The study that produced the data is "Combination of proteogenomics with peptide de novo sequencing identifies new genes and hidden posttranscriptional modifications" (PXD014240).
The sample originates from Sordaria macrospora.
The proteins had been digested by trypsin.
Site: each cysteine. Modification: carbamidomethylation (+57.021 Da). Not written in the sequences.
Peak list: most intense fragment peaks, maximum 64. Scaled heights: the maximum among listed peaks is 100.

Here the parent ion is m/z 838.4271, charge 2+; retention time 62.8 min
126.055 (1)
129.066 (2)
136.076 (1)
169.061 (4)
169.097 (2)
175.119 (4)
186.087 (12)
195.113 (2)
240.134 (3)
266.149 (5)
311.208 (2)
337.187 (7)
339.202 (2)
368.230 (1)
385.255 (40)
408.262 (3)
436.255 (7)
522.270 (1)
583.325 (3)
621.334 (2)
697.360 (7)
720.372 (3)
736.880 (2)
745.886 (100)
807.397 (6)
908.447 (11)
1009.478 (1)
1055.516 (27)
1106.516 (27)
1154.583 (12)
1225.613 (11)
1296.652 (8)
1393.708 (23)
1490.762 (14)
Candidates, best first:
- GQPPAAVFTSGYDPLR | 99%
Modifications: none
Elemental formula: C76H114N20O23
Calculated mass: 1674.8366 Da
Precursor error: +1.8 ppm
Share of listed intensity explained: 90%
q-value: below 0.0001
Source protein: Alpha/beta hydrolase fold-3 domain-containing protein (SMACR_07896, A0A8S8ZJ97)
Taxon: Sordaria macrospora
Measured neutral mass: 1674.840 Da
Peak assignments: 745.886 y14^2; 385.255 y3; 1055.516 y9; 1393.708 y13; 1490.762 y14; 1154.583 y10; 186.087 b2; 908.447 y8; 1225.613 y11; 1296.652 y12; 436.255 internal PPAAV; 697.360 y13^2; 337.187 internal PPAA; 807.397 y7; 266.149 internal PPA; 169.061 b2-NH3; 175.119 y1; 240.134 internal PAA; 720.372 y6; 583.325 internal PPAAVF; 339.202 internal PAAV; 621.334 b7; 736.880 y14-H2O^2; 169.097 internal PA; 195.113 internal PP; 368.230 y3-NH3; 522.270 b6; 136.076 Imm-Y